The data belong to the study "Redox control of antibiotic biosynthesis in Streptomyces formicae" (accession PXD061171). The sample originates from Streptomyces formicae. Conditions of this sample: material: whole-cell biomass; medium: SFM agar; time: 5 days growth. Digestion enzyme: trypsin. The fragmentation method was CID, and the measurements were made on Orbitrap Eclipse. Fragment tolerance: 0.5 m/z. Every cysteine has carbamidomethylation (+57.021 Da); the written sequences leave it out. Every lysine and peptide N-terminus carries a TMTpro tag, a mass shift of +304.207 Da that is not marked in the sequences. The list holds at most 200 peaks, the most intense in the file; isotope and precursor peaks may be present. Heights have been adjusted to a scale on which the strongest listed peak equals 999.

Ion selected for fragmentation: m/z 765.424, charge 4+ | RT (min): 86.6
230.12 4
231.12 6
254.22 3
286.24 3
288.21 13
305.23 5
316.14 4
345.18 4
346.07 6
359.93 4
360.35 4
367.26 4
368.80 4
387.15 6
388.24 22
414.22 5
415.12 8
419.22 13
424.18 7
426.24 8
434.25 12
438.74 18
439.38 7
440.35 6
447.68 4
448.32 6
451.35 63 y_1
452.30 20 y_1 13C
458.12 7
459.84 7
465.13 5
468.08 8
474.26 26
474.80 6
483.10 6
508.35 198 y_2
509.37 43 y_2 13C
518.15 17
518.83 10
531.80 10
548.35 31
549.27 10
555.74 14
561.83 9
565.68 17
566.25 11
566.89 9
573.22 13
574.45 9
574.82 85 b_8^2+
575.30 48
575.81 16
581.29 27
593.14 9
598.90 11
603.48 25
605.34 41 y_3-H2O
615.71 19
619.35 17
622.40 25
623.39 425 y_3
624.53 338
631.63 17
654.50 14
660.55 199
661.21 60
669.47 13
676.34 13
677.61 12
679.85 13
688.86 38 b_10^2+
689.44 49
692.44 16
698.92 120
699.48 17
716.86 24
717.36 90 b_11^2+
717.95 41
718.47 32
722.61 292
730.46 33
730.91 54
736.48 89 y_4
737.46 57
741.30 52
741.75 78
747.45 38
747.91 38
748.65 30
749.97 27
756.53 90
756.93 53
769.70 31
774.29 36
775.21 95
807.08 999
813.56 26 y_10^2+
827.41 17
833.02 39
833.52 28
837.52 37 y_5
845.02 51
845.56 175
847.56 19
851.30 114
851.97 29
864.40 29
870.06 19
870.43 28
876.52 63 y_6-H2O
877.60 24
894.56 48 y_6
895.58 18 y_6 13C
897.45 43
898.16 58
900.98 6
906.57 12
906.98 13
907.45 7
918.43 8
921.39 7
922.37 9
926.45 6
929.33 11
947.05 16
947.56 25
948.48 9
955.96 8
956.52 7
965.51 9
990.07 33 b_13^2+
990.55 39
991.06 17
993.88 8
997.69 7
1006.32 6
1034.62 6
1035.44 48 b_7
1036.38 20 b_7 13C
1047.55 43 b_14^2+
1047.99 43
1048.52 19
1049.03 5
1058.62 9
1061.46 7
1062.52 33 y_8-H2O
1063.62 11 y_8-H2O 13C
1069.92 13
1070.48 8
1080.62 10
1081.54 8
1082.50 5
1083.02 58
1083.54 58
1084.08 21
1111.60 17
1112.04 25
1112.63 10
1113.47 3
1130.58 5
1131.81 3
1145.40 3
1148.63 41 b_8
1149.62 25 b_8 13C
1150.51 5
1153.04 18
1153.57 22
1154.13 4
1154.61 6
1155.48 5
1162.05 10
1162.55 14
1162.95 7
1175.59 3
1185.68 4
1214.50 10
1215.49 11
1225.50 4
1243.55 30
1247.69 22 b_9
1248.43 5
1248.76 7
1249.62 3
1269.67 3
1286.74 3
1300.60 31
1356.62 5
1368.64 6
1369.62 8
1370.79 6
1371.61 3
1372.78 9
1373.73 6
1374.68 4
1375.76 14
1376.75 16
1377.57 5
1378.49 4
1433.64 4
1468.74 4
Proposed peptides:
1) ESGLNDDLVEGLKDAGTLDGK - very strong
Elemental formula: C113[13C]21H223N27[15N]6O46; Calculated mass: 3057.6652 Da; Cleavages seen: 13 of 20